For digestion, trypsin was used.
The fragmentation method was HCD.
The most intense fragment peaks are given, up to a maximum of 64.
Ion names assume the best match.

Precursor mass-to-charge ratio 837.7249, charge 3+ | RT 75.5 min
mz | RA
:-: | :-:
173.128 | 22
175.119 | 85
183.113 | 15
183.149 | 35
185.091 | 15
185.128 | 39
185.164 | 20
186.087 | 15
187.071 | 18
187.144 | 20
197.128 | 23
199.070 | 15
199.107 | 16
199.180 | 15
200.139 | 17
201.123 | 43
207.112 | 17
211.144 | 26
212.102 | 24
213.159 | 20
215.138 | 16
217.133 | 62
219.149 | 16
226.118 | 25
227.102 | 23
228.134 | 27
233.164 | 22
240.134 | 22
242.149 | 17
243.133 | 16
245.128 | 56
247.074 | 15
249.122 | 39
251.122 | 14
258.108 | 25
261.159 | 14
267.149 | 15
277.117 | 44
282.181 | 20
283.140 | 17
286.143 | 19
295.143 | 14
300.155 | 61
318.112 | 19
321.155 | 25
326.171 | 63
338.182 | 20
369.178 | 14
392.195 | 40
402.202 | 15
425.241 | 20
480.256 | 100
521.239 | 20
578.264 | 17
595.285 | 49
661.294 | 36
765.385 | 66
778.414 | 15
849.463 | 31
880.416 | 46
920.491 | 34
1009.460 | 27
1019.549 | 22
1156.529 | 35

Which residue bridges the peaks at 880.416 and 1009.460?
Here the gap is 129.044, a match for glutamate (E) with its residue mass of 129.043.

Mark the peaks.
480.256 [y4], 175.119 [y1], 765.385 [y7], 300.155 [b3], 595.285 [y5], 880.416 [y8], 392.195 [y3-NH3], 185.128 [b2], 1156.529 [y10], 1009.460 [y9], 258.108 [int. DAA], 321.155 [y2-NH3], 521.239 [int. PFFE], 338.182 [y2], 318.112 [int. ADM], 578.264 [b5]

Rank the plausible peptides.
  IADMFPFFEGTVFEN(deam)GIDAAYR	0.99

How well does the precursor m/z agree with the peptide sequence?
Referenced to the computed m/z of 837.7227, the error is +2.6 ppm.